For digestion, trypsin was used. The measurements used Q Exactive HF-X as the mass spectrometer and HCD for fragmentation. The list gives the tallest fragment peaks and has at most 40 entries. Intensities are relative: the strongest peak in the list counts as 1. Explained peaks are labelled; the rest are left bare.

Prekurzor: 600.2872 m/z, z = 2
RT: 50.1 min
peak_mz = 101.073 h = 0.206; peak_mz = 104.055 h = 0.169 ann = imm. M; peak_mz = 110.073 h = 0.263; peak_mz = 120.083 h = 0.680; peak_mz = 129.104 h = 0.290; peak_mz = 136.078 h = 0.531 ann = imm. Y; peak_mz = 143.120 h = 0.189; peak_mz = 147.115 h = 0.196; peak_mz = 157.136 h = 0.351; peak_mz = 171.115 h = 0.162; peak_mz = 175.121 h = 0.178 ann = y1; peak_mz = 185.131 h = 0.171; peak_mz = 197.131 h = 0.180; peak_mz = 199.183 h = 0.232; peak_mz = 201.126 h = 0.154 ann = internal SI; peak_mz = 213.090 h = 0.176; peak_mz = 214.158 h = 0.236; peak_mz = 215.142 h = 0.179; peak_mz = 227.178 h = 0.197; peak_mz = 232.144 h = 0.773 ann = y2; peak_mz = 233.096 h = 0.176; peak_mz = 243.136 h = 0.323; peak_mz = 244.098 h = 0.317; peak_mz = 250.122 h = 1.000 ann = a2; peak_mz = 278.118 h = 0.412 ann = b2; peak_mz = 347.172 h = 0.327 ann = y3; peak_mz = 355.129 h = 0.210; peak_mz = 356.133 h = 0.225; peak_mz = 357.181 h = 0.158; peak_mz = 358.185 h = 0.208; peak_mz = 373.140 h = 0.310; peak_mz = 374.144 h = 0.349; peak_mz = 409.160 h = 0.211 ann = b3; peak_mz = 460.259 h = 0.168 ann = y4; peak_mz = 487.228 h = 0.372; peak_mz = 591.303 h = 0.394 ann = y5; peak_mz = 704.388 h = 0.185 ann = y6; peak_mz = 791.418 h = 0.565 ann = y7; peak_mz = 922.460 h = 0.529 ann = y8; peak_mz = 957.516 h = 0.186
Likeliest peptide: NYMSIMIN[Deamidated]GR
ID confidence: 99%
Modified residues: deamidation on N8; Formula: C50H82N14O16S2; Error: +10.3 ppm; Intensity explained: 46%; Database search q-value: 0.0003; Order not shown by the fragments: N1-Y2